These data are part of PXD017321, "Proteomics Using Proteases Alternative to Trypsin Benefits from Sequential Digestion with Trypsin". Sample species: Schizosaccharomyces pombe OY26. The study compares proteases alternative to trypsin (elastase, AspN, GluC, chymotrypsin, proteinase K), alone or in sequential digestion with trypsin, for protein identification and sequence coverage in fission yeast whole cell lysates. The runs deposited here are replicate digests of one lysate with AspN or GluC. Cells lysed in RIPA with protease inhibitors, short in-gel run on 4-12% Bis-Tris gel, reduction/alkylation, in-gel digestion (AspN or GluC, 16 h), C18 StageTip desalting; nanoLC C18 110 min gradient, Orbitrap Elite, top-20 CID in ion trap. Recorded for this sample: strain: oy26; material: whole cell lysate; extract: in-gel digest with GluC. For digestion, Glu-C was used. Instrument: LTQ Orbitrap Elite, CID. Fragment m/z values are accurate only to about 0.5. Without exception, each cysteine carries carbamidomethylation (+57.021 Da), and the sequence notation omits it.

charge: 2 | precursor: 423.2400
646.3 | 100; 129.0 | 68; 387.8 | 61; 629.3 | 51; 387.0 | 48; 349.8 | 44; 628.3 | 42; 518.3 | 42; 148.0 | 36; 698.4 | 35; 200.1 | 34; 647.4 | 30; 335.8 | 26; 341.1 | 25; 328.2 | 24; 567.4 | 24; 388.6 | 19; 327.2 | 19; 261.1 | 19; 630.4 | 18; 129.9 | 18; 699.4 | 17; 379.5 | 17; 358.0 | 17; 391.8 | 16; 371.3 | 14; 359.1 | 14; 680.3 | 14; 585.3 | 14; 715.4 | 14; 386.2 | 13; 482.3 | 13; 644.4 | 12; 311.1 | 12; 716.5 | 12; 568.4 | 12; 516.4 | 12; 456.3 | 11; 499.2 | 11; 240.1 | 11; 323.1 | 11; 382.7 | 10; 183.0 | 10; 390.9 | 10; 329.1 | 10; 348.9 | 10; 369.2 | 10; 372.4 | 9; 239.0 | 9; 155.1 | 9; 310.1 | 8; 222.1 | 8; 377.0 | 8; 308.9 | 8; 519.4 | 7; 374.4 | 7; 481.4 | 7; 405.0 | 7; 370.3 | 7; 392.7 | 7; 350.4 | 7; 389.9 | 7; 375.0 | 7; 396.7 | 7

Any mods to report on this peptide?
No.

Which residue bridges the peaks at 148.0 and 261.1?
The match is leucine or isoleucine (L/I): gap 113.1, residue mass 113.1.

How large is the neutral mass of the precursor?
844.465 Da, from (m/z − 1.00728) × 2.

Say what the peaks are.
{"148.0": "y(1)", "183.0": "b(2)-17", "200.1": "b(2)", "261.1": "y(2)", "310.1": "b(3)-18", "328.2": "b(3)", "349.8": "b(6)^2", "387.8": "y(6)^2", "456.3": "b(4)", "518.3": "y(4)", "519.4": "y(4)+i", "567.4": "b(5)-18", "568.4": "b(5)-18+i", "585.3": "b(5)", "646.3": "y(5)", "647.4": "y(5)+i", "680.3": "b(6)-18", "698.4": "b(6)", "699.4": "b(6)+i"}

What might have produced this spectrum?
AKQKELE
Assignment confidence: 0.90

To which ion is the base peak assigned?
m/z 646.3 is due to y(5), that is, the last 5 residues (QKELE), charge 1+.

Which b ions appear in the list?
b2, b3, b4, b5 and b6.